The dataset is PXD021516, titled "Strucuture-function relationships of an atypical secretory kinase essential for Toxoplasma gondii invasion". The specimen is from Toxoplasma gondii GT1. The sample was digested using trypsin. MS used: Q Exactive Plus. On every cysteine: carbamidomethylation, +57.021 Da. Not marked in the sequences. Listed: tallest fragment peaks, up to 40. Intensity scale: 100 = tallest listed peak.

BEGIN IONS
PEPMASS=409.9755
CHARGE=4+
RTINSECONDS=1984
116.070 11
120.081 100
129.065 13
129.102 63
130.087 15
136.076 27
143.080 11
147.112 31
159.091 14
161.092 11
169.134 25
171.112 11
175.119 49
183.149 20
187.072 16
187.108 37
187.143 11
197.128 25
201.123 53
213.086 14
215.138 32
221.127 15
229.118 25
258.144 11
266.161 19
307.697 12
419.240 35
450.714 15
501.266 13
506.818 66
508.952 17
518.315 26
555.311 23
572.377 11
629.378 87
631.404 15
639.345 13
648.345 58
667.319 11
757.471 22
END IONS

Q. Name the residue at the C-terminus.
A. Arginine (R)

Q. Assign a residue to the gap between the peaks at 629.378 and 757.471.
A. The distance between the peaks is 128.093, which fits the residue mass of lysine (K), 128.095.

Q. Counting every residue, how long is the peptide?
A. 15 residues in total.

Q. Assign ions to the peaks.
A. 120.081 imm F; 129.065 int. GA; 171.112 int. IG; 175.119 y1; 187.072 int. GE; 201.123 a2; 229.118 b2; 266.161 int. HK; 419.240 y3; 555.311 y10^2+; 629.378 y5; 639.345 y12-18^2+; 648.345 y12^2+; 757.471 y6

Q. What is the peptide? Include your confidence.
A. VEIGESGAHKPLPFR
Assignment confidence: 0.99
Other contenders: none